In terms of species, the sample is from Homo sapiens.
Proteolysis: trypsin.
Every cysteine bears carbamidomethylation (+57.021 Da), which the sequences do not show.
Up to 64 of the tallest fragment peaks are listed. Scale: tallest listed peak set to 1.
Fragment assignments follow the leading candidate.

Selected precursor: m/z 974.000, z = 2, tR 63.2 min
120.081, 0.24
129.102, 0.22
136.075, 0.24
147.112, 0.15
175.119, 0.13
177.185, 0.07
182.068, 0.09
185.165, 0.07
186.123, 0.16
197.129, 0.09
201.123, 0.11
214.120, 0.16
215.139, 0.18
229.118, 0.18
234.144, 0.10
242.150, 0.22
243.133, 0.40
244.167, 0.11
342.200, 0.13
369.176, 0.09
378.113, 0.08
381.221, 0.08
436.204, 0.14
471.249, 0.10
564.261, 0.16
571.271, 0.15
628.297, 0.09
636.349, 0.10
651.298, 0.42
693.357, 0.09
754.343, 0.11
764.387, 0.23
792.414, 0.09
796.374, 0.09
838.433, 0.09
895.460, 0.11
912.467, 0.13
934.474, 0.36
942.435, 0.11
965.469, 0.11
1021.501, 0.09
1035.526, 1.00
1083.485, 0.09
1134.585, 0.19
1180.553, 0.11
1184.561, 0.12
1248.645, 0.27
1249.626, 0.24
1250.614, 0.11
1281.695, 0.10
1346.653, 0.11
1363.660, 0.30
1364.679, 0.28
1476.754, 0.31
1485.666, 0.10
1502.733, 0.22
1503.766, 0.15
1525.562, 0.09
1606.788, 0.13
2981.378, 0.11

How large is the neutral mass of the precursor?
Mass (neutral) 1945.985 Da, computed as (m/z − 1.00728) × 2.

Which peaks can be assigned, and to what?
m/z 147.112: y1
m/z 234.144: y2
m/z 436.204: y4
m/z 564.261: y5
m/z 651.298: y6
m/z 764.387: y7
m/z 934.474: y9
m/z 1035.526: y10
m/z 1134.585: y11
m/z 1248.645: y12
m/z 1363.660: y13
m/z 1476.754: y14
m/z 243.133: b2
m/z 342.200: b3
m/z 471.249: b4
m/z 912.467: b8
m/z 129.102: y1-H2O
m/z 1346.653: y13-NH3
m/z 796.374: b7-NH3
m/z 215.139: a2
m/z 965.469: prec-NH3^2
m/z 186.123: int(NV-CO)
m/z 201.123: int(VT)
m/z 214.120: int(NV)
m/z 229.118: int(Q[Deamidated]V)

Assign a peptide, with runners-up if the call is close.
LQ[Deamidated]VELDNVTGLLSQSDSK (prob. 0.98)

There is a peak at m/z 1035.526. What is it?
Peak m/z 1035.526 -> y10: the last 10 residues (TGLLSQSDSK), charge 1+.

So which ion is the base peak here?
The signal at m/z 1035.526 is annotated y10: the last 10 residues (TGLLSQSDSK), charge 1+.